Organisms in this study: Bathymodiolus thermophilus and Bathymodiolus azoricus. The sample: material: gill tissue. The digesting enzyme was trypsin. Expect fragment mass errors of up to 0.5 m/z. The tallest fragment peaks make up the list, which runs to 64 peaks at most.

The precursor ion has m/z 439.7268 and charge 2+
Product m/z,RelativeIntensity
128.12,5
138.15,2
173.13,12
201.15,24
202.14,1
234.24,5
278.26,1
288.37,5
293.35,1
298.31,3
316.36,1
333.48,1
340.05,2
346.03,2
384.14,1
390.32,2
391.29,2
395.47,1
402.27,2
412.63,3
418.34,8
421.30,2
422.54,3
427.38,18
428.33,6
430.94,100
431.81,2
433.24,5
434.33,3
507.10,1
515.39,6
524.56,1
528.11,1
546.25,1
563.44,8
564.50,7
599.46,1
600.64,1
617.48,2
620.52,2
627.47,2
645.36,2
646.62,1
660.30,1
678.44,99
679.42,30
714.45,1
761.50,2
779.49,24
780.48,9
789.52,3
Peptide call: VTDETVSK, 99%
PTMs: none
Monoisotopic mass: 877.4393 Da
Error: -0.3 ppm
Explained intensity: 81%
Cleavages seen: 4 of 7
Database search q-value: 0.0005
Neutral mass: 877.439 Da
Order taken from the database: E4-V6, S7-K8
Fragment annotation:
- 430.94: precursor-H2O++
- 678.44: y6
- 679.42: y6 M+1
- 779.49: y7
- 201.15: b2
- 427.38: b4-H2O
- 173.13: a2
- 780.48: y7 M+1
- 563.44: y5
- 428.33: b4-H2O M+1
- 234.24: y2
- 288.37: a3
- 298.31: b3-H2O
- 627.47: b6-H2O
- 390.32: y7++
- 761.50: y7-H2O